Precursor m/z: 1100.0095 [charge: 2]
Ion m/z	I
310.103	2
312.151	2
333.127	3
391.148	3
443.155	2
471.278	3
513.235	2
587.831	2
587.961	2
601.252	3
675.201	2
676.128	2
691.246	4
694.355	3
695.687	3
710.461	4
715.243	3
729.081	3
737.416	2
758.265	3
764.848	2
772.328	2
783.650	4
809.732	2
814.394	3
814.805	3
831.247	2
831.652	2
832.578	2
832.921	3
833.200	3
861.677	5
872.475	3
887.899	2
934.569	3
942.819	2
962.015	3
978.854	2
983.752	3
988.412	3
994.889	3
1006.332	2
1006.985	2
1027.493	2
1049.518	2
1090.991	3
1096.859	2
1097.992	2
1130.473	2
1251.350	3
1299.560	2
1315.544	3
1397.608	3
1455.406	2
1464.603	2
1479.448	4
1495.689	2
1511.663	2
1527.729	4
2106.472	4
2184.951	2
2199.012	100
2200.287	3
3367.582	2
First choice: ESLQDVLVYHNPDDSNEPK
How sure: uncertain, 60%
Measured neutral mass: 2198.004 Da
Marked peaks: 312.15 (b3-H2O) | 1090.99 (parent-H2O 2+) | 1315.54 (y11) | 1397.61 (y12-NH3) | 1527.73 (y13) | 2199.01 (parent)

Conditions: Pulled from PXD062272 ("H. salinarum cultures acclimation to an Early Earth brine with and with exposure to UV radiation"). The origin of the sample is Halobacterium salinarum NRC-1. Conditions of this sample: strain: NRC-1; material: cell envelope extract; extract: cell envelope proteins, tryptic digest. Protein cleavage by trypsin. Note that the instrument was maXis.